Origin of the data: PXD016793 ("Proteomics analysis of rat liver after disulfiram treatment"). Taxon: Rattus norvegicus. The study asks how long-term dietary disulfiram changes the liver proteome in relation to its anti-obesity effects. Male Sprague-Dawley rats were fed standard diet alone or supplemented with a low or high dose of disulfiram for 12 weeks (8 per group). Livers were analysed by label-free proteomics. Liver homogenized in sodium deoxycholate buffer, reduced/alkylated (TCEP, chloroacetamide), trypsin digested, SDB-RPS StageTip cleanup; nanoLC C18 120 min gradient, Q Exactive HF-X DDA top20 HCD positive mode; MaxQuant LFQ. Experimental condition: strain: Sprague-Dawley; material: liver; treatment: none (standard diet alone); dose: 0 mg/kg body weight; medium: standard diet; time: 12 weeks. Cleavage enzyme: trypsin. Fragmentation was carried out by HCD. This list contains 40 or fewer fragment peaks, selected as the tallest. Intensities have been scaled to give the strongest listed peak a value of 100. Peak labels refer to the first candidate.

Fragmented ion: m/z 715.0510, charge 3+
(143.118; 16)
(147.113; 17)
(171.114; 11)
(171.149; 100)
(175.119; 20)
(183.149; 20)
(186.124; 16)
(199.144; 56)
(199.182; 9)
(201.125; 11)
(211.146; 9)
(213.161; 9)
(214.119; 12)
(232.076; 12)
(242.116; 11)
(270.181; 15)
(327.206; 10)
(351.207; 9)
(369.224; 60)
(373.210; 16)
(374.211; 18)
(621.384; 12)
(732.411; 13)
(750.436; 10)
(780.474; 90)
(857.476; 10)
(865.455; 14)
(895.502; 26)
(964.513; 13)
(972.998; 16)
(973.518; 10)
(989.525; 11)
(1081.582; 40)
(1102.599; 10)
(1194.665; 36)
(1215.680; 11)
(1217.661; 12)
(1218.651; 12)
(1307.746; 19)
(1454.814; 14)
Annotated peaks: 175.119 = y1+; 369.224 = y3+; 780.474 = y7+; 895.502 = y8+; 1081.582 = y9+; 1194.665 = y10+; 1307.746 = y11+; 1454.814 = y12+; 857.476 = y15++; 972.998 = y17++; 199.144 = b2+; 270.181 = b3+; 171.149 = a2+; 143.118 = VA-CO internal; 171.114 = VA internal; 232.076 = AC[Carbamidomethyl] internal
Proposed sequence: VVAC[Carbamidomethyl]TSAFLLWDPSKVPPR - 0.99
Elemental formula: C99H155N25O26S
Calculated monoisotopic mass: 2142.1296 Da
Error: +0.7 ppm
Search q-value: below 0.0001
Species: Rattus norvegicus